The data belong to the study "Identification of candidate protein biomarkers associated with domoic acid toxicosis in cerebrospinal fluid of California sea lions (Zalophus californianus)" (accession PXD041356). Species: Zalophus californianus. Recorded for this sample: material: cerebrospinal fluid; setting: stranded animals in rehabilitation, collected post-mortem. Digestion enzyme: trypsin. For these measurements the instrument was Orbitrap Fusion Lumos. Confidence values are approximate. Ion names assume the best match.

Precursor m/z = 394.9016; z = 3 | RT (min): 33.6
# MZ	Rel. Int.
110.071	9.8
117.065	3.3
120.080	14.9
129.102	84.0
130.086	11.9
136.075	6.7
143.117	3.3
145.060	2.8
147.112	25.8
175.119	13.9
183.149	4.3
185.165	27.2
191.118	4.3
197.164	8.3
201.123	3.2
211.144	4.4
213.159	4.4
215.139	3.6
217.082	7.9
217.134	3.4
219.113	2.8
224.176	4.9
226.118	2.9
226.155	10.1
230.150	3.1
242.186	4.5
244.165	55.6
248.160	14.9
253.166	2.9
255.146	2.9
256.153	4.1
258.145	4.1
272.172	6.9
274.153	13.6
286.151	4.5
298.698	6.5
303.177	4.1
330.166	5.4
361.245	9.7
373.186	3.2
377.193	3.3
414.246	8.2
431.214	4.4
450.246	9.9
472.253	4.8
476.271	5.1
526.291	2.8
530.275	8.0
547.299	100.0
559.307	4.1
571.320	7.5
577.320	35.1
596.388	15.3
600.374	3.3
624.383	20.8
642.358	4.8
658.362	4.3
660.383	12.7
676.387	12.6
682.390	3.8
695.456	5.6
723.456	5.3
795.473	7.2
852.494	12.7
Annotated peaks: 129.10 is y1-H2O, 244.17 is y2, 147.11 is y1, 624.38 is b6, 596.39 is a6, 130.09 is y1-NH3, 226.16 is y2-H2O, 414.25 is b4, 695.46 is a7, 723.46 is b7, 256.15 is b5 2+, 258.15 is b3, 559.31 is y5, 117.07 is a2, 230.15 is a3, 526.29 is int PLVTD, 145.06 is b2
Rank 1: SGIRPLVTDPK
Assignment confidence: 99%
Other candidates: none
PTMs: none | Chemical formula: C52H91N15O16 | Backbone bonds with an ion: 8 of 10 | From protein: Glycerol-3-phosphate dehydrogenase (GPD2, A0A6J2CQP3) | Position in protein: 399-409 | Termini: one end was not made by the enzyme